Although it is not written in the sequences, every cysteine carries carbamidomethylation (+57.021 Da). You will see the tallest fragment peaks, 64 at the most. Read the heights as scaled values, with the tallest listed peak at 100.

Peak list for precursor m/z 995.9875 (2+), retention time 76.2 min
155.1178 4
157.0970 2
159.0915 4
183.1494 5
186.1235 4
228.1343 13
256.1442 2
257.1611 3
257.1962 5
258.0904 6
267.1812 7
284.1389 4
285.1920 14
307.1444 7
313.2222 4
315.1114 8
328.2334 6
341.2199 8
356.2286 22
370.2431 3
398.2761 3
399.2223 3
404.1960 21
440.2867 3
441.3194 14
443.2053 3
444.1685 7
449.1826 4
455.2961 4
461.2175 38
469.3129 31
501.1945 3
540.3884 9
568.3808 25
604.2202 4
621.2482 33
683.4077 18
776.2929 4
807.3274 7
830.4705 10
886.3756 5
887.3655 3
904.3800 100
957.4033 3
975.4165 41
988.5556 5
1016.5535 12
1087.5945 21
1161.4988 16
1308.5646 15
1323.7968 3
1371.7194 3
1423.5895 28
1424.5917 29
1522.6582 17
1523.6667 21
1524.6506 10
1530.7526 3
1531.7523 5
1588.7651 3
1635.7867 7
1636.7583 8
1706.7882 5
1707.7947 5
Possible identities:
- KGVALVDFWAPWCGPCK	almost certain, 99%
Precursor mass error: +0.6 ppm
Bonds covered: 14 of 16
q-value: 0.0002
Source protein: Thioredoxin (trxA, P66928)
Location: 18-34
Taxon: Helicobacter pylori
Neutral mass: 1989.960 Da
Fragment annotation: GV internal 157.0970, W immonium 159.0915, b2 186.1235, GVA internal 228.1343, PW-CO internal 256.1442, a3 257.1962, PC internal 258.0904, b3-H2O 267.1812, PW internal 284.1389, b3 285.1920, y2 307.1444, CGP internal 315.1114, a4 328.2334, GVAL internal 341.2199, b4 356.2286, ALVD internal 399.2223, y3 404.1960, a5 441.3194, y4-H2O 443.2053, PWC internal 444.1685, DFW internal 449.1826, y4 461.2175, b5 469.3129, PWCG internal 501.1945, a6 540.3884, b6 568.3808, y5-NH3 604.2202, y5 621.2482, b7 683.4077, y6 807.3274, b8 830.4705, y7 904.3800, y8 975.4165, a9 988.5556, b9 1016.5535, b10 1087.5945, y9 1161.4988, y10 1308.5646, y11 1423.5895, y11 isotope 1424.5917, y12 1522.6582, y12 isotope 1523.6667, y12 2nd isotope 1524.6506, b13 1530.7526, b13 isotope 1531.7523, y14 1706.7882, y14 isotope 1707.7947

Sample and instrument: Conditions of this sample: organism: Helicobacter pylori. Proteolysis was carried out with trypsin.